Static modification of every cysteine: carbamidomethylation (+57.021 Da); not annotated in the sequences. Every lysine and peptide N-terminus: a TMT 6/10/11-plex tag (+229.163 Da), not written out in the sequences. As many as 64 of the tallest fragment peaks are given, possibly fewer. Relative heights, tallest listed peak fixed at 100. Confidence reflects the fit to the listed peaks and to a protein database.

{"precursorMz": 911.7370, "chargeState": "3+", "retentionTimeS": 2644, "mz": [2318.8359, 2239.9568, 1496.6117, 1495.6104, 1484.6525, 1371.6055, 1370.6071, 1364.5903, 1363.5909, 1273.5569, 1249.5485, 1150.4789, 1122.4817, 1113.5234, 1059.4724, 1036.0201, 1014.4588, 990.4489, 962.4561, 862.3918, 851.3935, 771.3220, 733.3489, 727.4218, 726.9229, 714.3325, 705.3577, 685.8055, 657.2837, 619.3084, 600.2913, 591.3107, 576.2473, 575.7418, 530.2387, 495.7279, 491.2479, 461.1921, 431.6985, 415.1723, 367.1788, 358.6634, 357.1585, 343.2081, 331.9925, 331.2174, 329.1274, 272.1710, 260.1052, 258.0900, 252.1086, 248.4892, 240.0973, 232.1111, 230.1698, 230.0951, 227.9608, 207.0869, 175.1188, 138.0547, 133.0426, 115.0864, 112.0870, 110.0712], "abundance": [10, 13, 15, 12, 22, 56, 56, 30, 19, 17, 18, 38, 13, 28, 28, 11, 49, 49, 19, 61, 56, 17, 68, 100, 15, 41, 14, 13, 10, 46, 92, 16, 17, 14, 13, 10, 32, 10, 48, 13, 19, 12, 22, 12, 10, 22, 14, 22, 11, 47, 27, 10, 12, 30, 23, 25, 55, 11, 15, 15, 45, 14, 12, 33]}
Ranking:
1. TCQNEQCVNPCVYHNPCAPR [99%]
Modified residues: only the fixed ones; Formula: C108[13C]4H174N35[15N]O36S4; Monoisotopic mass: 2732.1879 Da; Precursor mass error: +0.5 ppm; Share of listed intensity explained: 73%; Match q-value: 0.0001; Taxon: Drosophila melanogaster; Observed mass: 2732.189 Da
Assignments: 110.0712 (imm. H); 112.0870 (imm. R-NH3); 133.0426 (imm. C(cam)); 175.1188 (y1); 230.0951 (int PC-CO); 230.1698 (whole tag); 232.1111 (int CV-CO); 252.1086 (int HN); 258.0900 (int PC); 260.1052 (int CV); 272.1710 (y2); 329.1274 (int PCA); 331.2174 (b1); 343.2081 (y3); 357.1585 (int PCV); 415.1723 (int YHN); 491.2479 (b2); 591.3107 (a3); 600.2913 (y5); 619.3084 (b3); 657.2837 (int PCVYH); 685.8055 (y11++); 705.3577 (a4); 714.3325 (y6); 733.3489 (b4); 771.3220 (int PCVYHN); 851.3935 (y7); 862.3918 (b5); 962.4561 (a6); 990.4489 (b6); 1014.4588 (y8); 1113.5234 (y9); 1122.4817 (a7); 1150.4789 (b7); 1249.5485 (b8); 1273.5569 (y10); 1363.5909 (b9); 1364.5903 (b9 isotope); 1370.6071 (y11); 1371.6055 (y11 isotope); 1484.6525 (y12)

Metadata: The sample material stems from Drosophila melanogaster. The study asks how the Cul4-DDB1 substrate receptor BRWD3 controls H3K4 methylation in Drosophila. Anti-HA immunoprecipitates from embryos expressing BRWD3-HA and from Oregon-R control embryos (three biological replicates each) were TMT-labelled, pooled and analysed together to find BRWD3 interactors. Recorded for this sample: material: embryos; time: 18-24 h after egg laying; extract: anti-HA immunoprecipitation; mixed conditions: BRWD3-HA IP and Oregon-R control IP, 3 replicates each. Enzymatic digestion was performed using trypsin. These are HCD spectra acquired on Orbitrap Fusion.